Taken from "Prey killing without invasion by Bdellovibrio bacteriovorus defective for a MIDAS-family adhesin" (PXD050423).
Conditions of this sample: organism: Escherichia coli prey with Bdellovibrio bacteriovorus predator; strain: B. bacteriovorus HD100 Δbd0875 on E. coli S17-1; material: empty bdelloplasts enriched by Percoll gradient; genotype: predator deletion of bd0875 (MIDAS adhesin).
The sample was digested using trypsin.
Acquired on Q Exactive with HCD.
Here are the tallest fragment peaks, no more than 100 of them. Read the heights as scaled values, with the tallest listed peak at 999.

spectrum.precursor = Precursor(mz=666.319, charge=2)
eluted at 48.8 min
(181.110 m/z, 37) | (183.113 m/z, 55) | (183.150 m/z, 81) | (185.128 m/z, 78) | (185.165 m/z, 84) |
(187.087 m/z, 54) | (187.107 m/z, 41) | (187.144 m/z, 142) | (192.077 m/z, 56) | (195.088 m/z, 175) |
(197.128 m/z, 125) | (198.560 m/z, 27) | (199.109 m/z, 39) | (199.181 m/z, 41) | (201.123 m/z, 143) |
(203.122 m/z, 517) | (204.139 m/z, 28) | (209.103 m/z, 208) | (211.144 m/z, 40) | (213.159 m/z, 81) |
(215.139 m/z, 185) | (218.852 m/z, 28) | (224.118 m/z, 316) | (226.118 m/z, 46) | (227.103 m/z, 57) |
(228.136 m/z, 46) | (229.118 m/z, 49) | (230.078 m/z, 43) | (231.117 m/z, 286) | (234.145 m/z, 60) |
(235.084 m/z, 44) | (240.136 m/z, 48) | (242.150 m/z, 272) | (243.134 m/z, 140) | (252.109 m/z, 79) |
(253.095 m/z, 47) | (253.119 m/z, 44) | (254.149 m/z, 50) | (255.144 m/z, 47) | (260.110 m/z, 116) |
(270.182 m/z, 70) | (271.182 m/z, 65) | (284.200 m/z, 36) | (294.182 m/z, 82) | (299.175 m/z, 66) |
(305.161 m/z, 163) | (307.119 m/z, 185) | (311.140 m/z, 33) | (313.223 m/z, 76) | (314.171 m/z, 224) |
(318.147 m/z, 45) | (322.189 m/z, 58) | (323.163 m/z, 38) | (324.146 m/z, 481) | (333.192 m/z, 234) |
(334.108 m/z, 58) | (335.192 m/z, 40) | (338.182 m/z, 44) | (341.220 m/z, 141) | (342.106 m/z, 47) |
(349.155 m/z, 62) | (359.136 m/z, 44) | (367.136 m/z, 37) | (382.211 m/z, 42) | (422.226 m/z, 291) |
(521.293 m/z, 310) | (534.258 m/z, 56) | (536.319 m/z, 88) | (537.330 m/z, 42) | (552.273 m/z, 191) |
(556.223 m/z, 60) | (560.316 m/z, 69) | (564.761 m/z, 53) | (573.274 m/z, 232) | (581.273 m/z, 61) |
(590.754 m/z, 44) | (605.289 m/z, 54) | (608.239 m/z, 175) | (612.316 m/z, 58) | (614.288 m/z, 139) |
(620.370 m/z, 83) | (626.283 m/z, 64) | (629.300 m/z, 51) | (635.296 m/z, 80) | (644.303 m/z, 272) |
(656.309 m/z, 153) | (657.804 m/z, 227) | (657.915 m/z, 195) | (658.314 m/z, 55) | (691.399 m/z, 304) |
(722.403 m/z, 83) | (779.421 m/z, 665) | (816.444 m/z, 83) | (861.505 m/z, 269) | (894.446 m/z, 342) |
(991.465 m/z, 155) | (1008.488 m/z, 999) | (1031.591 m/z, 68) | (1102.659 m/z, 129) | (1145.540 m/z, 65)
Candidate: WHNDGWTIFR
Estimated confidence: very high, 99%
Modifications: none
Chemical formula: C63H82N18O15
Theoretical neutral mass: 1330.6207 Da
Bonds covered: 7 of 9
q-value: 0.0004
Observed mass: 1330.623 Da
Cleavage: one end was not made by the enzyme
Labelled peaks: 305.161 -> y2-NH3, 322.189 -> y2, 324.146 -> b2, 359.136 -> int. DGW, 367.136 -> int. HND, 536.319 -> y4, 564.761 -> y9-NH3^2, 573.274 -> y9^2, 657.804 -> prec-NH3^2, 722.403 -> y5, 779.421 -> y6, 894.446 -> y7, 991.465 -> y8-NH3, 1008.488 -> y8, 1145.540 -> y9